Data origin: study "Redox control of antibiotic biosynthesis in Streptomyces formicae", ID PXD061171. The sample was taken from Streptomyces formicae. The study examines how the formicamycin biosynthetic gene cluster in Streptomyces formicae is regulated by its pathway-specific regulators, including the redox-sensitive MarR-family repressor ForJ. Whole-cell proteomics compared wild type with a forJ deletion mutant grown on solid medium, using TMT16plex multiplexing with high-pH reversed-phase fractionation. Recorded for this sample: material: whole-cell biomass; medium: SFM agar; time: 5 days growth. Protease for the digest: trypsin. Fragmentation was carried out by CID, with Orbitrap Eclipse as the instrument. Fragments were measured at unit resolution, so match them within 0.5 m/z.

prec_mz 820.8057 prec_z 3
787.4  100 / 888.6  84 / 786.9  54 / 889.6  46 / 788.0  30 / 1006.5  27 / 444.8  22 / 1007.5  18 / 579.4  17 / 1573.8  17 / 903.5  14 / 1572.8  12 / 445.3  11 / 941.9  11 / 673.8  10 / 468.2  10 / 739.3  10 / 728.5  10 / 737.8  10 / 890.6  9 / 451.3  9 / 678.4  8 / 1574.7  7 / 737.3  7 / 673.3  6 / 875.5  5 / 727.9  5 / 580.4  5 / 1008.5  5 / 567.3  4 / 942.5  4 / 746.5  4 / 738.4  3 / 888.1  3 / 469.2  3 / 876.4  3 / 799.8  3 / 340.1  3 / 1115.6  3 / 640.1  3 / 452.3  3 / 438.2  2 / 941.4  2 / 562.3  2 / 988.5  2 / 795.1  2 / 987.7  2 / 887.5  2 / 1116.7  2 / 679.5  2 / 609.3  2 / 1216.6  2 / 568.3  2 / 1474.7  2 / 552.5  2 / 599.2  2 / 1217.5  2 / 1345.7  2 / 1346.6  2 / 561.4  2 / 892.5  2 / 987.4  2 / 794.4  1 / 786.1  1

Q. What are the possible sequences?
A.
- [+304.2071]-GDLGVEMPLEQVPIVQK[+304.2071] (0.99)

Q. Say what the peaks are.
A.
438.2  b6++
444.8  y5++
451.3  y1
452.3  y1 iso1
579.4  y2
580.4  y2 iso1
673.8  b10++
678.4  y3
679.5  y3 iso1
727.9  y10++
737.8  b11++
746.5  b5
787.4  b12++
875.5  b6
876.4  b6 iso1
888.6  y5
889.6  y5 iso1
941.9  b15++
987.7  y6
988.5  b7-H2O
1006.5  b7
1007.5  b7 iso1
1115.6  y7
1116.7  y7 iso1
1216.6  b9
1217.5  b9 iso1
1345.7  b10
1346.6  b10 iso1
1572.8  b12

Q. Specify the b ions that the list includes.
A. b5, b6, b7, b9, b10, b11, b12 and b15.

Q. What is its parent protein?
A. Pyruvate kinase (KY5_1972c, A0A291Q5B4), residues 243 to 259; it is shared, with other genes numbering 1.